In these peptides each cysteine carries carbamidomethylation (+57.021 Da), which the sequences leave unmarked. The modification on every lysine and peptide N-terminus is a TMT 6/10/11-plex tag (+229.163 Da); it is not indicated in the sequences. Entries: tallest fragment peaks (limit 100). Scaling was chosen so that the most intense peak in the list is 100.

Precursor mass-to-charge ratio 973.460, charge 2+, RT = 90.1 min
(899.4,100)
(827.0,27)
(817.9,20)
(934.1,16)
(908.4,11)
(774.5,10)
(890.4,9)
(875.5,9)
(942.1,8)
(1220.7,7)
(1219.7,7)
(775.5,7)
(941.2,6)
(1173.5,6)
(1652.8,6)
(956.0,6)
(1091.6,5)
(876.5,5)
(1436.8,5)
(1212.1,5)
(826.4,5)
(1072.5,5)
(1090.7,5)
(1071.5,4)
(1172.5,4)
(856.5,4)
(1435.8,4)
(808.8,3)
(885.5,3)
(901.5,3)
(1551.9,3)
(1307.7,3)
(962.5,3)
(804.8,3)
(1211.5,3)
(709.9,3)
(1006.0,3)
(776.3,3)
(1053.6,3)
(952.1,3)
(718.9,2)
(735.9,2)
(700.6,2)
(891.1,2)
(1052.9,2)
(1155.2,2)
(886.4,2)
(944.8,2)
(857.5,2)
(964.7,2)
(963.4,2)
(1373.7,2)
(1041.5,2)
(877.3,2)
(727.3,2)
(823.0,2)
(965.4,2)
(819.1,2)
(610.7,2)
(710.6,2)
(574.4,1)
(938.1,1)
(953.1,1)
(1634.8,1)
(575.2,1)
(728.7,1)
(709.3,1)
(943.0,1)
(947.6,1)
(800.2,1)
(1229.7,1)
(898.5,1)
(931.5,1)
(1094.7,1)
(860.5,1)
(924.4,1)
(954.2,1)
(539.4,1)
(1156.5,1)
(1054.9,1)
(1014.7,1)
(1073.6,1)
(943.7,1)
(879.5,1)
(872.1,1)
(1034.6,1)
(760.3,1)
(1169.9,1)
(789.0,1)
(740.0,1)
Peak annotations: 856.5 (y7), 1071.5 (y9), 1172.5 (y10), 774.5 (b5), 875.5 (b6), 962.5 (b7), 1090.7 (b8), 1219.7 (b9), 1435.8 (b11), 876.5 (b6 isotope), 963.4 (b7 isotope)
Sequence: SQESLTSQESEDTYL, fairly confident, 90%
Chemical formula: C78[13C]4H129N18[15N]O35
Calculated mass: 1944.9003 Da
Share of listed intensity explained: 13%
Cleavages seen: 6 of 14
Protein: TBC1 domain family member 10A (TBC1D10A, Q9BXI6)
Location: 494-508
Observed mass: 1944.905 Da
Stretches of unproven order: S1-L5, S10-E11, D12-L15

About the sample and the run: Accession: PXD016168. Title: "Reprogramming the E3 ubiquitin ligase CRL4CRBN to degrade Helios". The sample was prepared from Homo sapiens. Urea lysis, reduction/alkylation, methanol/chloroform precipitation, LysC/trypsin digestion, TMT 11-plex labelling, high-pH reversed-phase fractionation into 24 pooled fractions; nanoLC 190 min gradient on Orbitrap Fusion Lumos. Conditions of this sample: run type: fraction series; strain: Jurkat; material: cells; health: T-cell acute lymphoblastic leukemia cell line; time: 4 hours; tmt channels: vehicle (DMSO) x3, ALV1 1 µM, ALV2 1 µM; fraction: 17. Proteins were cut into peptides with trypsin. Fragmentation was carried out by CID, with Orbitrap Fusion Lumos as the instrument. MS2 resolution: low (0.5 m/z tolerance).